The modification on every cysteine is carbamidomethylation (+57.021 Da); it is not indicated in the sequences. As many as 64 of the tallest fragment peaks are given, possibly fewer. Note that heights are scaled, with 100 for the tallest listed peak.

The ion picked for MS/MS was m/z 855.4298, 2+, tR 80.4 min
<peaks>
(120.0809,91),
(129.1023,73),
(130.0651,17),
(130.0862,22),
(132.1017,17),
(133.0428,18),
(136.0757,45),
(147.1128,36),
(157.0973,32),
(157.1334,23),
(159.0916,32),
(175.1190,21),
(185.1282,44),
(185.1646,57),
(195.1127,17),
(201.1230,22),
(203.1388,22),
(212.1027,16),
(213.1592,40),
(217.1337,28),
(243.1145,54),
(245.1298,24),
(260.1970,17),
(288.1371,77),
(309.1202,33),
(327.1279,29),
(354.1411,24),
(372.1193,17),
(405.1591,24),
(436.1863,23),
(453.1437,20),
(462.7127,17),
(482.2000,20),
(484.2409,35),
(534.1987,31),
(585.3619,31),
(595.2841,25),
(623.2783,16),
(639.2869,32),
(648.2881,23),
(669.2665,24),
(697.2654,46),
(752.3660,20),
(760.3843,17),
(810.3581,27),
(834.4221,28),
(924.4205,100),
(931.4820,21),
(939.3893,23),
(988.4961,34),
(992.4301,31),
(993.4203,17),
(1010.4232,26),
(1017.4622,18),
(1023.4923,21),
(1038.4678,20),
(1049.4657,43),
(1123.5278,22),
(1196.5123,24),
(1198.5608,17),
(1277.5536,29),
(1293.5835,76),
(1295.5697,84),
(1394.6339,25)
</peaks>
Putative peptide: EGANPGFHEAIGDVLAL, very strong, 99%
Modifications: none
Elemental formula: C76H116N20O25
Monoisotopic mass: 1708.8420 Da
Mass error: +1.8 ppm
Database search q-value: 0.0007
Neutral mass: 1708.845 Da
Labelled peaks:
Imm-F	120.0809
b13+	1295.5697
y2-H2O+	185.1282
b13-H2O++	639.2869
b10-H2O+	992.4301
b13-H2O+	1277.5536
b8+	810.3581
b10+	1010.4232
b14+	1394.6339
b4-H2O+	354.1411
b13++	648.2881
b9+	939.3893
y2+	203.1388
b11+	1123.5278
b10-NH3+	993.4203
y1+	132.1017

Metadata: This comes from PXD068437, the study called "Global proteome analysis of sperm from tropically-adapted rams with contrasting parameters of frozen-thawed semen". The sample material stems from Ovis aries. Sample conditions: strain: hair sheep. enzyme=trypsin. MS used: Q Exactive Plus.